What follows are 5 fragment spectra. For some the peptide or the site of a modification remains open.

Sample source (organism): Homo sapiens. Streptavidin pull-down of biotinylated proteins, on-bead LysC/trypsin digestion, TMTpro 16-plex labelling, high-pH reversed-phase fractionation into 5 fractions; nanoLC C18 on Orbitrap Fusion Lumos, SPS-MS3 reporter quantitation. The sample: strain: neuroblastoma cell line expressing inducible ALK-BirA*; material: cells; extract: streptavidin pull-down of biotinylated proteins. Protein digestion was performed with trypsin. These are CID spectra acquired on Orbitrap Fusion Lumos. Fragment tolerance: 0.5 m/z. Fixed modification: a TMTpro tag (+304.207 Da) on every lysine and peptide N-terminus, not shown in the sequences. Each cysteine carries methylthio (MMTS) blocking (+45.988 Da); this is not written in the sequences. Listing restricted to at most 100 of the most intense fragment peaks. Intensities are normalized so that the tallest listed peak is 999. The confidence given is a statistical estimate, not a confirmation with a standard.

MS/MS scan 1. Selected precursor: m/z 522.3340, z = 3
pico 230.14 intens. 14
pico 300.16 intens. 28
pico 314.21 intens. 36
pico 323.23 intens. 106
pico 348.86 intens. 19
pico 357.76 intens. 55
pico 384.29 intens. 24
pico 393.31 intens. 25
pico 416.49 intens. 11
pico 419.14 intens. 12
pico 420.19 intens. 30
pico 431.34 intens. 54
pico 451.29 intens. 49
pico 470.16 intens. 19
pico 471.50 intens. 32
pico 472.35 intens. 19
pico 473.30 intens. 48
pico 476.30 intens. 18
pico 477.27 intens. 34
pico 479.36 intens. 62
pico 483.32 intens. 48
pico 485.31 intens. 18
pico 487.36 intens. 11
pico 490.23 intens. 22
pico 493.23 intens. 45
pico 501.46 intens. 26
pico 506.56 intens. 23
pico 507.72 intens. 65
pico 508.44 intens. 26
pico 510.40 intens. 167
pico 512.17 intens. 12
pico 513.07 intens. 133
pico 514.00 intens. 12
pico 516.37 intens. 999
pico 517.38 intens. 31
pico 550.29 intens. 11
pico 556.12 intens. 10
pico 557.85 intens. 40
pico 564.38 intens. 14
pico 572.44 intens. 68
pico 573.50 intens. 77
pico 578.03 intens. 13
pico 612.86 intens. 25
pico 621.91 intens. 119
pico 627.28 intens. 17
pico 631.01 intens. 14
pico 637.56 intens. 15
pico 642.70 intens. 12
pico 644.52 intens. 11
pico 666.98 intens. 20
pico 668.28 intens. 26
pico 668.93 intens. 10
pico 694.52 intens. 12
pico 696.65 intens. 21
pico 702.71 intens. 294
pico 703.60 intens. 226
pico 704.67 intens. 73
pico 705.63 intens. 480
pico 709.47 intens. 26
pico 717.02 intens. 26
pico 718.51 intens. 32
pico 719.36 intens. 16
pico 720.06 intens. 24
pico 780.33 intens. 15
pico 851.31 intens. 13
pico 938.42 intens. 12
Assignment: unassigned

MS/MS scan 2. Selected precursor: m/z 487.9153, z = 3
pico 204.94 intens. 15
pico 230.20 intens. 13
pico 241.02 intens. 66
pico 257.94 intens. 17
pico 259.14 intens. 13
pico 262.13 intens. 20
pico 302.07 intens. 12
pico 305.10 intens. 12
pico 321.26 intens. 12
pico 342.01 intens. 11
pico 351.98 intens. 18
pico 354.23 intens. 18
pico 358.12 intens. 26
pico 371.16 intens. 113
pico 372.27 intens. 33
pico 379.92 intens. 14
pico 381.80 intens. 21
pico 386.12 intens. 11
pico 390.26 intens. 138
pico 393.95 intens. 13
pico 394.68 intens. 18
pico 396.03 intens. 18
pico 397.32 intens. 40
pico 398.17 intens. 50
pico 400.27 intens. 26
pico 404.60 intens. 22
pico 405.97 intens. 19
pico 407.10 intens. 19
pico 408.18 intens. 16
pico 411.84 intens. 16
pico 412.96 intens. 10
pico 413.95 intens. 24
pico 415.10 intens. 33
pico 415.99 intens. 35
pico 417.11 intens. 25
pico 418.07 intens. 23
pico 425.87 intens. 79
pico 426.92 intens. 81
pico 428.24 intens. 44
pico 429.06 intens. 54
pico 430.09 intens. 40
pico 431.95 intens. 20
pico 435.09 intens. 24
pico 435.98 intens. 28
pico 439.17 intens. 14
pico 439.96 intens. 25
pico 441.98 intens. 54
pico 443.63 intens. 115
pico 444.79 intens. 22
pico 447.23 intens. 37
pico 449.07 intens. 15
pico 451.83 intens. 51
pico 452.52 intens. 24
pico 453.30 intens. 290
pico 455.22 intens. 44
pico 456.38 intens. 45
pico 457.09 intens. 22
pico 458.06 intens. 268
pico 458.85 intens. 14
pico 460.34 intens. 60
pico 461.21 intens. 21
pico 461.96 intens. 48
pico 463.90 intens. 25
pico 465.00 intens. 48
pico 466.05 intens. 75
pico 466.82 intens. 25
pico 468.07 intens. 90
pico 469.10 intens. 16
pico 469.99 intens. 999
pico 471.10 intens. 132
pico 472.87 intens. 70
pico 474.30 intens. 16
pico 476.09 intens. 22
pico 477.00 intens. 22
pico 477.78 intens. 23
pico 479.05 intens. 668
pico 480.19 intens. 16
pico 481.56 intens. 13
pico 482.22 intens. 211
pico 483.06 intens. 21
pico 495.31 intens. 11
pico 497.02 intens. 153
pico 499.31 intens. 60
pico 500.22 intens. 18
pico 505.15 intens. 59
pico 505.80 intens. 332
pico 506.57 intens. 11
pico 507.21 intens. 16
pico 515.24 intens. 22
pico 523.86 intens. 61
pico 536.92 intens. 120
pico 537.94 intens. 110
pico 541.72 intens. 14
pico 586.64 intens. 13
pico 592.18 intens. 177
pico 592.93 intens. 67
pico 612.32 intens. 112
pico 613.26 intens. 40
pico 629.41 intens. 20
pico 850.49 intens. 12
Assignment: no reliable match

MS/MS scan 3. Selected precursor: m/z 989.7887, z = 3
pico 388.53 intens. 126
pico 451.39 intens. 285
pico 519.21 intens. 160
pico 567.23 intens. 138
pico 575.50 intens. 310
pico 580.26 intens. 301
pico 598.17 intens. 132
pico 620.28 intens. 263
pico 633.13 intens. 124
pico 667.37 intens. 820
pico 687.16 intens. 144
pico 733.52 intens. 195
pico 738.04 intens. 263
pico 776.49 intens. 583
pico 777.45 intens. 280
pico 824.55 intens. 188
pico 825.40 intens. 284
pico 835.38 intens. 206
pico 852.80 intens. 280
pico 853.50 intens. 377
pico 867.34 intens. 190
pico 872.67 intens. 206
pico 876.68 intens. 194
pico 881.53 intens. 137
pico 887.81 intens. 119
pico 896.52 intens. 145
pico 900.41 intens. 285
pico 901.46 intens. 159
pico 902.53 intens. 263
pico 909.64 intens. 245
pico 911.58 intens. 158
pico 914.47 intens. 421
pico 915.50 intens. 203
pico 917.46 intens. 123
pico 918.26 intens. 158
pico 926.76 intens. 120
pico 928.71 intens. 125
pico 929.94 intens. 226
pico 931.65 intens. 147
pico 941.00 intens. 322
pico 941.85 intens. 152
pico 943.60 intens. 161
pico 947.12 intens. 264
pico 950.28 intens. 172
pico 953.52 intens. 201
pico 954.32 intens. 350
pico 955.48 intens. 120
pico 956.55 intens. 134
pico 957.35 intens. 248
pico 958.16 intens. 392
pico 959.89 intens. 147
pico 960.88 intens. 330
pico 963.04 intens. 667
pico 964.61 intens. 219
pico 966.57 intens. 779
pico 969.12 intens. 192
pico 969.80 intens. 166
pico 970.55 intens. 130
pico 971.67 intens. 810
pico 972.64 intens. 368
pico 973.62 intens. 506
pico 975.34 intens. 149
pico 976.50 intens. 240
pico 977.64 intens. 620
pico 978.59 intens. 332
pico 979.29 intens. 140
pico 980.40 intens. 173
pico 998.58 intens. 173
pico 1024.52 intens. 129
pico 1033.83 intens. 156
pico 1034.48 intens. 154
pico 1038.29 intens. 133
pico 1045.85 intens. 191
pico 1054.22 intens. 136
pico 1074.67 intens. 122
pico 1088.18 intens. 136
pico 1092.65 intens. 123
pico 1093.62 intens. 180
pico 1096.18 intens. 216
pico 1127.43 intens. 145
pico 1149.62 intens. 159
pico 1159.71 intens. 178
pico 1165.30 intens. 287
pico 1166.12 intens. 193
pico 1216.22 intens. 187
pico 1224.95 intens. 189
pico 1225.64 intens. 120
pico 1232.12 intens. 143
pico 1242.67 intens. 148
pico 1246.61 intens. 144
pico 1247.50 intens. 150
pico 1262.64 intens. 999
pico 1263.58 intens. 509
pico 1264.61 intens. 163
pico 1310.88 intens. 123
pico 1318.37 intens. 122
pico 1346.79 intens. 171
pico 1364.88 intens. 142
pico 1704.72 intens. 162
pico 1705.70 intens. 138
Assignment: unidentified

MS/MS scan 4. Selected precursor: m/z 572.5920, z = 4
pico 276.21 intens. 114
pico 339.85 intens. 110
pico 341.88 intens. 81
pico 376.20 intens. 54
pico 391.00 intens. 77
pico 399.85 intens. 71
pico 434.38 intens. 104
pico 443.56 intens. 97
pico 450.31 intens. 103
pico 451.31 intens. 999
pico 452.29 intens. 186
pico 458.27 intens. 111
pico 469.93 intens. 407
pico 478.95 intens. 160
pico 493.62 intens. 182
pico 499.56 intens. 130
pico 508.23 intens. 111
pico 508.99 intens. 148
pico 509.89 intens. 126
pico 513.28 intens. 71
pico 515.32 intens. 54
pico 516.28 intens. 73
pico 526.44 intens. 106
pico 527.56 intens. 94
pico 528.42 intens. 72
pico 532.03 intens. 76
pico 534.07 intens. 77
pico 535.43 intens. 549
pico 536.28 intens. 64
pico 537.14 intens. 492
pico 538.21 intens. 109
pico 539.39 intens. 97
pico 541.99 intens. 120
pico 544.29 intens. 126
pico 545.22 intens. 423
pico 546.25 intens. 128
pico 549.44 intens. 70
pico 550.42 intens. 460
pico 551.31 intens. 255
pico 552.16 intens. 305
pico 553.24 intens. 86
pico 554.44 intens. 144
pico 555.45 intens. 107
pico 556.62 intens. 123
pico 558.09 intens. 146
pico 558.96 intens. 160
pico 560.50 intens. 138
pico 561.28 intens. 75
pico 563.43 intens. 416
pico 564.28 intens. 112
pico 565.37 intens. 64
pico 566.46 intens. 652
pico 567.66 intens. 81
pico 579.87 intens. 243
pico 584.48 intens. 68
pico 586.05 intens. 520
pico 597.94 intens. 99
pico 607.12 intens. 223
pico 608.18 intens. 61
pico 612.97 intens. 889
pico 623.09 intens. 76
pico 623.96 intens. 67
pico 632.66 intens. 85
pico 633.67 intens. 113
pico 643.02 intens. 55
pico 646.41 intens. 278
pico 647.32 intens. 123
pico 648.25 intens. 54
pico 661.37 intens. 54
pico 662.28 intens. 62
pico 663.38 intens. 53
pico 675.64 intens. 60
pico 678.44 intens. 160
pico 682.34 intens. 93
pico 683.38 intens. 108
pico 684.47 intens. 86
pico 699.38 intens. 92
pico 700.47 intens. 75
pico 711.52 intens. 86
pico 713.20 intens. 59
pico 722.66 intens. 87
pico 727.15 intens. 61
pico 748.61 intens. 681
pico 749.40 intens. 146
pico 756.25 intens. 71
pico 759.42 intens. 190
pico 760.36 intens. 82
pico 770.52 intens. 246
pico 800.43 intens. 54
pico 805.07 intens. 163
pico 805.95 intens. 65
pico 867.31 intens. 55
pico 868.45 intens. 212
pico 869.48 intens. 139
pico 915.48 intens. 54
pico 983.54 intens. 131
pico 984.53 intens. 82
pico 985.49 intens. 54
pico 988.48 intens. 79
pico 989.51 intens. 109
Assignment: not identified

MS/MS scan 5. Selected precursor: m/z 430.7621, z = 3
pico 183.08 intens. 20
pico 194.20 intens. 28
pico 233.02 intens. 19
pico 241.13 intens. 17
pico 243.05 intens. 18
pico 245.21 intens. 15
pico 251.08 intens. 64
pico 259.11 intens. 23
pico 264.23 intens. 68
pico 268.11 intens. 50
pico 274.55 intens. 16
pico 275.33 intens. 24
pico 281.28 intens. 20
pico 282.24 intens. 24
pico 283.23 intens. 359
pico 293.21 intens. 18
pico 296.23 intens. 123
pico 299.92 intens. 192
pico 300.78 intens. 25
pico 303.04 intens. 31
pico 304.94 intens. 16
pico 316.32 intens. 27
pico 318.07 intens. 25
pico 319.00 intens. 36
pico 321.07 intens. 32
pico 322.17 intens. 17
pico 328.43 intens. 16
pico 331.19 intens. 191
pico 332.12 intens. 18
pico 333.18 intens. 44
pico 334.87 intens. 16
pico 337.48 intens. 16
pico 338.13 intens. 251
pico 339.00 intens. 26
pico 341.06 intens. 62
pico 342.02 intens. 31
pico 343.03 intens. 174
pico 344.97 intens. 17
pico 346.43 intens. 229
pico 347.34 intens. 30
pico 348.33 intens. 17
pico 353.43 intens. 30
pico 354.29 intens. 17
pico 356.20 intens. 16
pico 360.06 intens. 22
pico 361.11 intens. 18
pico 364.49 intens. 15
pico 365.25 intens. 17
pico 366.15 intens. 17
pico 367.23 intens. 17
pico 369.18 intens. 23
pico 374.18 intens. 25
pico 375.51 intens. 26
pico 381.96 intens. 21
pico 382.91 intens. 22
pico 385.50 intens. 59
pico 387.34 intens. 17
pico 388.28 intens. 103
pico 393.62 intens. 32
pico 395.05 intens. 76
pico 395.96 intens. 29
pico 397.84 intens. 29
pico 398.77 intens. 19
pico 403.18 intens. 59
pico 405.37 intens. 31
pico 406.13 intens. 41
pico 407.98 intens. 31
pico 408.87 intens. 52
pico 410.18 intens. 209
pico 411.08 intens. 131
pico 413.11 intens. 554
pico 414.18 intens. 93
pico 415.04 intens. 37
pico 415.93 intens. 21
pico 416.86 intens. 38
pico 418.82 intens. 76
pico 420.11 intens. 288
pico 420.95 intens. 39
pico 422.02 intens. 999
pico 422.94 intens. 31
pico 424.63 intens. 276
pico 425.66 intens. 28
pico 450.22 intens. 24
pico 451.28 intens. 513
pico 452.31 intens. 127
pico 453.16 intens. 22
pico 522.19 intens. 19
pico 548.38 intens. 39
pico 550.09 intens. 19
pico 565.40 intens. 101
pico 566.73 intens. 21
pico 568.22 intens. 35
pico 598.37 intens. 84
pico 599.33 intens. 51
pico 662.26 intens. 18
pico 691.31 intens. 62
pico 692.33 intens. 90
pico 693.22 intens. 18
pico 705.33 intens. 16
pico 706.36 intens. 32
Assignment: unassigned